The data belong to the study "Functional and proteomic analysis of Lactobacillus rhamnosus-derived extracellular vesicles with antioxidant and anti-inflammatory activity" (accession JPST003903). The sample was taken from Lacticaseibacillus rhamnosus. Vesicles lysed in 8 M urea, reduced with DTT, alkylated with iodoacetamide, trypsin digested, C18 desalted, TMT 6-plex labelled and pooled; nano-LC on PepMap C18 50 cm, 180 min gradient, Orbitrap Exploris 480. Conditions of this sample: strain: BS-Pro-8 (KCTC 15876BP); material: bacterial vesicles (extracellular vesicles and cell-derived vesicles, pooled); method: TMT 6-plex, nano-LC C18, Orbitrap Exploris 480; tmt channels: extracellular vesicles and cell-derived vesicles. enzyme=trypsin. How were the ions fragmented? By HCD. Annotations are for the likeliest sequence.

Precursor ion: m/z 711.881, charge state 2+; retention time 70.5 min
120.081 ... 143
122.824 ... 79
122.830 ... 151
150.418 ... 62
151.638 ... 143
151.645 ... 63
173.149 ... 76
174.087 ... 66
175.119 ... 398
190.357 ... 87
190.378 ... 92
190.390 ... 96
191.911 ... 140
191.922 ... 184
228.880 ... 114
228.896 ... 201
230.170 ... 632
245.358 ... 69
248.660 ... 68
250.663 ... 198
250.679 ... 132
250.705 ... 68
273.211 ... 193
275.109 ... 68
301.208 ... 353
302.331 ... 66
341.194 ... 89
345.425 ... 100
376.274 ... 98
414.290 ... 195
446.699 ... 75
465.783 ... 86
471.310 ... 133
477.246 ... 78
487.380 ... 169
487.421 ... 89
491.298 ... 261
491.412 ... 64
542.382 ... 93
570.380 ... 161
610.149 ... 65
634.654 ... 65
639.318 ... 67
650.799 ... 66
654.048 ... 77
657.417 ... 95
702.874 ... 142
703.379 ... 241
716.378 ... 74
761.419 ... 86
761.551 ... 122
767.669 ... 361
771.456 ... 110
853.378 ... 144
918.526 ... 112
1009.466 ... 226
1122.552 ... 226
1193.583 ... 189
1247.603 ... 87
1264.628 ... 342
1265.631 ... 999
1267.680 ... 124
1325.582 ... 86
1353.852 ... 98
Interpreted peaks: tag ion at 230.170; y1 at 175.119; b1 at 301.208; precursor-H2O^2+ isotope at 703.379; y10 at 1122.552; y9 at 1009.466; b2 at 414.290; a1 at 273.211; b4 at 570.380; y7 at 853.378; imm F at 120.081; precursor-H2O^2+ at 702.874; b3 at 471.310; b7 at 918.526; b6 at 771.456; b5 at 657.417; a4 at 542.382
Possible sequences: {"[TMT6plex]-AIGVSNFNSER": "confident, 99%"}
Modified residues: a TMT 6/10/11-plex tag on the N-terminus
Intensity explained: 37%
Bonds covered: 8 of 10
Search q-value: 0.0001
Neutral mass: 1421.747 Da
Stretches of unproven order: N8-E10